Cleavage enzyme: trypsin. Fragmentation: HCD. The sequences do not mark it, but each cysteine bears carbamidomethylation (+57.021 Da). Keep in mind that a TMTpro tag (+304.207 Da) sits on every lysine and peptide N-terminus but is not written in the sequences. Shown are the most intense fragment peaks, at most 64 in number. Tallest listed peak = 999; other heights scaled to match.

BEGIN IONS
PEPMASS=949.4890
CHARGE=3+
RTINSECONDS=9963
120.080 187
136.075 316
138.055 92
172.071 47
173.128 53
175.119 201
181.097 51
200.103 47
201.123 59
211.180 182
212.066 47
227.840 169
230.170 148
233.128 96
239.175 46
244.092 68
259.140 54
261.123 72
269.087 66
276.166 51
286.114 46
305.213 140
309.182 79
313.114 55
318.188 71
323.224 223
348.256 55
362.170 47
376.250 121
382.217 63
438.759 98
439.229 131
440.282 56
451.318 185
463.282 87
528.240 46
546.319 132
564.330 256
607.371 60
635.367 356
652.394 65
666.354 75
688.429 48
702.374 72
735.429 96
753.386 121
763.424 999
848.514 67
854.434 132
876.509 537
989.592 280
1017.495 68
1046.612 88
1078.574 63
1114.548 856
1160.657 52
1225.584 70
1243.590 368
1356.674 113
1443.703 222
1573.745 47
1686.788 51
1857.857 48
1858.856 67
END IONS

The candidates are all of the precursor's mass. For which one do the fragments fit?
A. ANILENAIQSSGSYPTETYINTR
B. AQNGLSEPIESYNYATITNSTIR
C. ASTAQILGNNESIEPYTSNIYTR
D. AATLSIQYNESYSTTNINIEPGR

Answer C: ASTAQILGNNESIEPYTSNIYTR. For the b and y ions, the match counts are 4 for A, 2 for B, 22 for C and 4 for D.

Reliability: 99%
Peak assignments: 136.075 [immonium Y], 172.071 [int GN], 173.128 [int SI-CO], 175.119 [y1], 200.103 [int AQ], 201.123 [int SI], 233.128 [int PY-CO], 244.092 [int NE], 259.140 [y2-NH3], 261.123 [int PY], 276.166 [y2], 286.114 [int GNN], 305.213 [intact tag], 348.256 [a1], 362.170 [int PYT], 376.250 [b1], 439.229 [y3], 463.282 [b2], 546.319 [b3-H2O], 564.330 [b3], 607.371 [a4], 635.367 [b4], 666.354 [y5], 735.429 [a5], 753.386 [y6], 763.424 [b5], 848.514 [a6], 854.434 [y7], 876.509 [b6], 989.592 [b7], 1017.495 [y8], 1046.612 [b8], 1114.548 [y9], 1160.657 [b9], 1225.584 [y10-H2O], 1243.590 [y10], 1356.674 [y11], 1443.703 [y12], 1686.788 [y14], 1857.857 [y16], 1858.856 [y16 isotope]